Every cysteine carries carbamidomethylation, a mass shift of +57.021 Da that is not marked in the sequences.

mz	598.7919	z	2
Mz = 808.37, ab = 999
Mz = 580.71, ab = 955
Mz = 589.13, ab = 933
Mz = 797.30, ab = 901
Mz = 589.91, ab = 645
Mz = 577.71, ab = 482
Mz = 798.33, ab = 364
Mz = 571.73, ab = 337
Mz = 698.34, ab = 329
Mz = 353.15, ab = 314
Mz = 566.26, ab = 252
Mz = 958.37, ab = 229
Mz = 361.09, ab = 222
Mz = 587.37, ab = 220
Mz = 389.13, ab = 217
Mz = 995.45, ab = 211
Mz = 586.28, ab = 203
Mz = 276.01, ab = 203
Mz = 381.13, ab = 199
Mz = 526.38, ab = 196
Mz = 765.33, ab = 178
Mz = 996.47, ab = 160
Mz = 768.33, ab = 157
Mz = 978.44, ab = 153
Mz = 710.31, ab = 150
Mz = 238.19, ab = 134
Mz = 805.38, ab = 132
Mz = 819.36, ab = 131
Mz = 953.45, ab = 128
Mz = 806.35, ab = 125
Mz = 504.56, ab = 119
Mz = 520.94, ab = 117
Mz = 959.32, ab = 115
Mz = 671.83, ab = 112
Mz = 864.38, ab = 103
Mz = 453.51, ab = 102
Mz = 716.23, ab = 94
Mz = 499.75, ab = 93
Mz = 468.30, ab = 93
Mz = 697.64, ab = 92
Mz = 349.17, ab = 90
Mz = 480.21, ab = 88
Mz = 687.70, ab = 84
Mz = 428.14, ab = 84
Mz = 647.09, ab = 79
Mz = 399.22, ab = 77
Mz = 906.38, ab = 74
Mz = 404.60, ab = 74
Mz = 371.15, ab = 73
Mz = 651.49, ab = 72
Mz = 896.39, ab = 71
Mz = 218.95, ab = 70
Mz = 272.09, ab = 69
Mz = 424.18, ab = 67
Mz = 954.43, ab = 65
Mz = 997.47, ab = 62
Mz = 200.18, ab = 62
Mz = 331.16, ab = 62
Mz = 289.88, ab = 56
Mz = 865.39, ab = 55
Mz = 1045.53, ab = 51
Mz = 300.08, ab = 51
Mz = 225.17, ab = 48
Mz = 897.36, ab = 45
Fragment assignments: 808.37 [y7], 404.60 [y7++], 978.44 [y9 +GL], 218.95 [b2 +SM], 276.01 [b3 +G], 389.13 [b4 +L], 587.37 [b6 +PT], 371.15 [b4-H2O], 361.09 [a4]
Peptide call: SMGLPTSDEQK[Label:2H(4)] (less likely, 30%)

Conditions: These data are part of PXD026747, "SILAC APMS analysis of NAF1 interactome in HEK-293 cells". Taxon: Homo sapiens. Experimental condition: strain: Flp-In T-REx 293; material: cells; time: 3 h induction. Digest: trypsin. Data acquired on LTQ Orbitrap Elite. MS2 resolution: low (0.5 m/z tolerance).